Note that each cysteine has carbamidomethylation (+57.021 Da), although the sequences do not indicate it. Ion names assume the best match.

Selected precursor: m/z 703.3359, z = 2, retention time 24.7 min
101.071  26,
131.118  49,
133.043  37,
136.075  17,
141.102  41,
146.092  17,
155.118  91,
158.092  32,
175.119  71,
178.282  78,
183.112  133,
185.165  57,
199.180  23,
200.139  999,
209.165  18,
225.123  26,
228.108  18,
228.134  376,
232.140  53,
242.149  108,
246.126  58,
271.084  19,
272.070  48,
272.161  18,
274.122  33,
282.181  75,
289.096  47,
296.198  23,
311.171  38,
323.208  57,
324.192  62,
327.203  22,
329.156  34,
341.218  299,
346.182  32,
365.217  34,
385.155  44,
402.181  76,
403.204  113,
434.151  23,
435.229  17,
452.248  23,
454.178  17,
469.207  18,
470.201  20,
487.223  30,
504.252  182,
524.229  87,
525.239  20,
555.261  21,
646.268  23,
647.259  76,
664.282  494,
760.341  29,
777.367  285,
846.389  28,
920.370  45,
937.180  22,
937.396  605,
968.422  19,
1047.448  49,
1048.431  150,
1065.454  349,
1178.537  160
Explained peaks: 175.119 = y1 +R, 232.140 = y2 +G, 346.182 = y3 +N, 403.204 = y4 +G, 504.252 = y5 +T, 664.282 = y6 +C, 777.367 = y7 +I, 937.396 = y8 +C, 1065.454 = y9 +Q, 1178.537 = y10 +L, 228.134 = b2 +NL, 341.218 = b3 +L, 158.092 = y1-NH3, 329.156 = y3-NH3, 487.223 = y5-NH3, 646.268 = y6-H2O, 647.259 = y6-NH3, 760.341 = y7-NH3, 920.370 = y8-NH3, 1047.448 = y9-H2O, 1048.431 = y9-NH3, 524.229 = y9-H2O(2+), 323.208 = b3-H2O, 324.192 = b3-NH3, 452.248 = b4-NH3, 200.139 = a2, 242.149 = internal LQ, 246.126 = internal CI-CO, 274.122 = internal CI, 289.096 = internal QC, 402.181 = internal LQC, 434.151 = internal CIC, 101.071 = immonium Q, 133.043 = immonium C(cam)
Match: NLLQCICTGNGR (prob. 99%)
Modifications: only the fixed ones
Calculated monoisotopic mass: 1404.6602 Da
Matched intensity: 83%
Backbone bonds with an ion: 10 of 11
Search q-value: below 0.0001
Organism: Homo sapiens
Neutral mass: 1404.657 Da
Order not shown by the fragments: N1-L2

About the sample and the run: Species sampled: Homo sapiens. Sample conditions: material: conditioned medium; strain: leader subpopulation. Protease used: trypsin. Spectra were recorded on Thermo Orbitrap Fusion Lumos Tribrid using HCD fragmentation.